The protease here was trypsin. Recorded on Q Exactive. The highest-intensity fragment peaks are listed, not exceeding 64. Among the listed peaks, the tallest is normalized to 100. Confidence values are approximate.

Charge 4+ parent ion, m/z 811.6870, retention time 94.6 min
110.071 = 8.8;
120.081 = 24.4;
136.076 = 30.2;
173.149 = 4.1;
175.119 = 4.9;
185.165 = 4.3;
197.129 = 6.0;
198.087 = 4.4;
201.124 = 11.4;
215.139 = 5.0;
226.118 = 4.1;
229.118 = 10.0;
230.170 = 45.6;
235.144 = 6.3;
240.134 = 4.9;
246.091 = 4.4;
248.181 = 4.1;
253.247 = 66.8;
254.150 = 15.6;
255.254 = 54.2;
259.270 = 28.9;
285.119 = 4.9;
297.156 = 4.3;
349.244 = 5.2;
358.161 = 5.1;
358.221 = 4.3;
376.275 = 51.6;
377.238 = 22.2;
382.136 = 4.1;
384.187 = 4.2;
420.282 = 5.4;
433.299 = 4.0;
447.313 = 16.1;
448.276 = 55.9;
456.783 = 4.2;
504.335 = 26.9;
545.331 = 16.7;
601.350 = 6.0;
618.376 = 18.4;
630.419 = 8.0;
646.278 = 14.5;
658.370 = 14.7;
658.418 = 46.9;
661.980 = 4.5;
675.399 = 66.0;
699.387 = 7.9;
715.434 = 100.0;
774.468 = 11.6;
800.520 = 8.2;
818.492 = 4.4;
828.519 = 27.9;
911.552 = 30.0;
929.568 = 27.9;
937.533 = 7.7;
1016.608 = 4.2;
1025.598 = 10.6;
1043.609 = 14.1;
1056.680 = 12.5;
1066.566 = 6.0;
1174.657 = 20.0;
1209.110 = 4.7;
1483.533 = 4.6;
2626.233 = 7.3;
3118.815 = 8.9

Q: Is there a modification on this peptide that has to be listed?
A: Yes. To be listed: a TMT 6/10/11-plex tag on the N-terminus and a TMT 6/10/11-plex tag on K27.

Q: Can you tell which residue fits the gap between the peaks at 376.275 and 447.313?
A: The spacing comes out at 71.038. That corresponds to alanine (A), residue mass 71.037.

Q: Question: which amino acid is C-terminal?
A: Lysine, K.

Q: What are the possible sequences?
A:
* (+229.16)-FAPIGLTNMFNSGGTVIDLEYVGNGAK(+229.16) 0.99

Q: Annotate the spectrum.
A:
715.43,b5
675.40,y5
448.28,b2
376.28,y1
658.42,b4
230.17,intact tag
136.08,immonium Y
911.55,b7-H2O
929.57,b7
828.52,b6
504.34,y3
120.08,immonium F
377.24,b1
1174.66,b9
618.38,y4
545.33,b3
447.31,y2
658.37,y5-NH3
1043.61,b8
774.47,y6
201.12,internal-TV
1025.60,b8-H2O
229.12,internal-ID
800.52,a6
630.42,a4
937.53,y7
1066.57,y8
197.13,internal-LT-H2O
601.35,y4-NH3
420.28,a2
349.24,a1
358.16,internal-DLE
215.14,internal-LT
246.09,internal-NM

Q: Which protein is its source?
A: Stachyose synthase (STS1, Q93XK2, Pisum sativum), residues 770 to 796 (not unique: other genes encoding it, 1).

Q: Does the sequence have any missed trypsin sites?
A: No.